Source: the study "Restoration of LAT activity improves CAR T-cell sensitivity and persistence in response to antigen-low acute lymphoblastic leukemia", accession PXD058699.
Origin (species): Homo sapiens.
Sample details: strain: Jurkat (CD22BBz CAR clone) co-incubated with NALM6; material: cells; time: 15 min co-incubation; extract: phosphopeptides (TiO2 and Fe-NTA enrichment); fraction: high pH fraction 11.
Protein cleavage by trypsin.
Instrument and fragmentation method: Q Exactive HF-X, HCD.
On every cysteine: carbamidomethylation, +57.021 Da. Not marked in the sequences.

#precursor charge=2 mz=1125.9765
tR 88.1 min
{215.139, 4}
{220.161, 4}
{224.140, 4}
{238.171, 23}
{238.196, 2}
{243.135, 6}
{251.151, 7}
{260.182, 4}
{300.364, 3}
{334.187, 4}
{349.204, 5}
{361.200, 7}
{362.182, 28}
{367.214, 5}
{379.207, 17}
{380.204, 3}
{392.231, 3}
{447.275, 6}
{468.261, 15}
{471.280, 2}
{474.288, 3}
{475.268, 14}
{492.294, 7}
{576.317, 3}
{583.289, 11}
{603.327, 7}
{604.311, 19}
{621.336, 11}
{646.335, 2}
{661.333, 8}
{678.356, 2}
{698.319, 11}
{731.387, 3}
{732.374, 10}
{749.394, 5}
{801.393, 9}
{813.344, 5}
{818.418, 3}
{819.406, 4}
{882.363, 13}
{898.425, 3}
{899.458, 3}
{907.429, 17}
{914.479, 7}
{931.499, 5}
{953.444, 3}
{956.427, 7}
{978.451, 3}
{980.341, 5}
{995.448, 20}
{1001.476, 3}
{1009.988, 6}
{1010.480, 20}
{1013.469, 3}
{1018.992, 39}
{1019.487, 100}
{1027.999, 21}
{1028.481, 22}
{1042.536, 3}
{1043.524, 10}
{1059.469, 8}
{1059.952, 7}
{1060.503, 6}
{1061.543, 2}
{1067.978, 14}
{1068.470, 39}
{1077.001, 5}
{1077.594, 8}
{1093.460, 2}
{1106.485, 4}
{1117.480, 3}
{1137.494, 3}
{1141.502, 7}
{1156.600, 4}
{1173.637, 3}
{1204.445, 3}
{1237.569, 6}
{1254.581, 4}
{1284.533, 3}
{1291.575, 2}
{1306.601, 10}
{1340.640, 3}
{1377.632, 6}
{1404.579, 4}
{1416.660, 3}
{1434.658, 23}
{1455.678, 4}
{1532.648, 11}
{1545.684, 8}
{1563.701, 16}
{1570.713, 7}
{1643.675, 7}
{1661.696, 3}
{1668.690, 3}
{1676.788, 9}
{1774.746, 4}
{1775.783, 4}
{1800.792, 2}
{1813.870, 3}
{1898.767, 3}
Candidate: QLHLEGAS(ph)LELS(ph)DDDTESK(+4)
Est. probability: 99%
PTMs: phosphorylation on S8, phosphorylation on S12 and a SILAC label on K19 | Theoretical neutral mass: 2249.9280 Da | Precursor error: +4.6 ppm | Intensity explained: 36% | Bonds covered: 12 of 18 | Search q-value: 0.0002 | Observed mass: 2249.938 Da | Stretches of unproven order: Q1-H3, S8-L11, S18-K19
Ion assignments: 220.161 (y2-H2O), 224.140 (b2-H2O), 238.171 (y2), 349.204 (y3-H2O), 361.200 (b3-H2O), 362.182 (b3-NH3), 367.214 (y3), 379.207 (b3), 468.261 (y4), 474.288 (b4-H2O), 475.268 (b4-NH3), 492.294 (b4), 583.289 (y5), 603.327 (b5-H2O), 604.311 (b5-NH3), 621.336 (b5), 661.333 (b6-NH3), 678.356 (b6), 698.319 (y6), 731.387 (b7-H2O), 732.374 (b7-NH3), 749.394 (b7), 813.344 (y7), 818.418 (b8-H3PO4), 882.363 (y8-H3PO4), 931.499 (b9-H3PO4), 980.341 (y8), 995.448 (y9-H3PO4), 1141.502 (b10-NH3), 1173.637 (b11-H3PO4), 1237.569 (y11-H3PO4), 1254.581 (b11-NH3), 1340.640 (b12-H3PO4), 1404.579 (y12-H3PO4), 1532.648 (y14-H3PO4), 1774.746 (y16-H3PO4)